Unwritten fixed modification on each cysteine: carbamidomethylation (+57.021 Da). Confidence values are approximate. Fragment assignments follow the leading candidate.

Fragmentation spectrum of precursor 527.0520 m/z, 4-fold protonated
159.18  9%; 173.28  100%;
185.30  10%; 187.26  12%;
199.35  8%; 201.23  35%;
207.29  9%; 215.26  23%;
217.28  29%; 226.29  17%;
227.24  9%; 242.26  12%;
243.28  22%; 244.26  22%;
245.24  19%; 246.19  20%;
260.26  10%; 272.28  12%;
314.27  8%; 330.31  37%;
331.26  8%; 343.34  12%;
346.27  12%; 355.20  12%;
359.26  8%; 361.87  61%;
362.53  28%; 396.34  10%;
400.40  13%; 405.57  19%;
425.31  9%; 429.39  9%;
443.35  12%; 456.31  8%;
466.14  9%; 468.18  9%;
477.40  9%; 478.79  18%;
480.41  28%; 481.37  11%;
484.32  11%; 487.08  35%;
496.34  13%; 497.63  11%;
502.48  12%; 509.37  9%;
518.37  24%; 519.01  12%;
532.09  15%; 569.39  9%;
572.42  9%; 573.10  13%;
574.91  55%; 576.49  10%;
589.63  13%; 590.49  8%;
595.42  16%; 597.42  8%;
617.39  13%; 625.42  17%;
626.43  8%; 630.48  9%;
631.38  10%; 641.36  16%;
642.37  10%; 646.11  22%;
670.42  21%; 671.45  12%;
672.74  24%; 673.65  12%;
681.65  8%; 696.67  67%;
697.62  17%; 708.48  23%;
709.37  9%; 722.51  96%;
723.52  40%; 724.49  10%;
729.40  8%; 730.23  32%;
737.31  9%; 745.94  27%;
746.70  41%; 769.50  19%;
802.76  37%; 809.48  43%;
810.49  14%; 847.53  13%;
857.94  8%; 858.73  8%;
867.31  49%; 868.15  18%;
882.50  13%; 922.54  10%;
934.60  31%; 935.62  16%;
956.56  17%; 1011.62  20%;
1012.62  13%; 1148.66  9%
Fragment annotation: 246.19 y2 +VK; 343.34 y3 +P; 400.40 y4 +G; 625.42 y6 +PK; 722.51 y7 +P; 361.87 y7++; 934.60 y9 +PD; 532.09 y10++ +K; 589.63 y11++ +D; 646.11 y12++ +L; 696.67 y13++ +T; 745.94 y14++ +V; 802.76 y15++ +I; 867.31 y16++ +E; 173.28 b2 +TA; 260.26 b3 +S; 857.94 y16-H2O++; 484.32 b5-H2O; 597.42 b6-H2O; 355.20 b4-H2O or y10+++; 626.43 y6 iso1; 723.52 y7 iso1; 935.62 y9 iso1
Proposed peptide: TASIEIVTLDKPDPPKGPVK
ID confidence: very high
Runners-up: none
Modified residues: none
Elemental formula: C95H161N23O30
Bonds covered: 15 of 19
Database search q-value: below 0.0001
Neutral mass: 2104.179 Da
Order taken from the database: T1-A2, P12-D13, P15-K16, V19-K20

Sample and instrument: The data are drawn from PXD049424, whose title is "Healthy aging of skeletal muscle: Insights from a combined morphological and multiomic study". Taxonomy: Homo sapiens. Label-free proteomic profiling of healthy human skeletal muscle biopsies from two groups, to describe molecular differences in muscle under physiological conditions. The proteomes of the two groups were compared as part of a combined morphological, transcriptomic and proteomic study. Enzymatic digestion was performed using trypsin. MS2 spectra: HCD, acquired on Orbitrap Fusion Lumos. Fragments were measured at unit resolution, so match them within 0.5 m/z.